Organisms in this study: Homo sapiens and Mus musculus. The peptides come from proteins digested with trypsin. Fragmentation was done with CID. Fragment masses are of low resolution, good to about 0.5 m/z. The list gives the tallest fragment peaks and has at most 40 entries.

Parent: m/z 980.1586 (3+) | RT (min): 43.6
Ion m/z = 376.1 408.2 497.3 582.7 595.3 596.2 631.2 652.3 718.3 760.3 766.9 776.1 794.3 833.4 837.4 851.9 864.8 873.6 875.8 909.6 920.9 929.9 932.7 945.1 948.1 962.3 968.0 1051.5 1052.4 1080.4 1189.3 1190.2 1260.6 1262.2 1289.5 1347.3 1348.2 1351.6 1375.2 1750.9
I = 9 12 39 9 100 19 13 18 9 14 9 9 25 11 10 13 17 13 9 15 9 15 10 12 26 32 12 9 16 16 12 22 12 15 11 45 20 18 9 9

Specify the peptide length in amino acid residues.
23 residues.

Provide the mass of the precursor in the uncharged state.
Computed: 2937.454 Da. Method: (m/z − 1.00728) × 3.

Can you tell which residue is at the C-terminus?
The residue is arginine (R).

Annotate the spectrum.
ion	m/z
y6	652.3
y8 +NA	837.4
y10 +NE	1080.4
y13 +GTL	1351.6
y17^2	875.8
y18^2 +D	932.7
b3^2 +(+229.16)-IK(+229.16)D	408.2
b6^2 +C(+57.02)VD	595.3
b7 +A	1260.6
b7^2	631.2
b10^2 +PTE	794.3
b12^2 +GT	873.6
b13^2 +L	929.9
b15^2 +NE	1051.5
b21^2	1347.3
b13-18^2	920.9
b20^2 or y22-18^2	1289.5

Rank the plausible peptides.
(+229.16)-IK(+229.16)DC(+57.02)VDAPTEGTLNENASFGDAR
Assignment confidence: 99%
Also possible: none in contention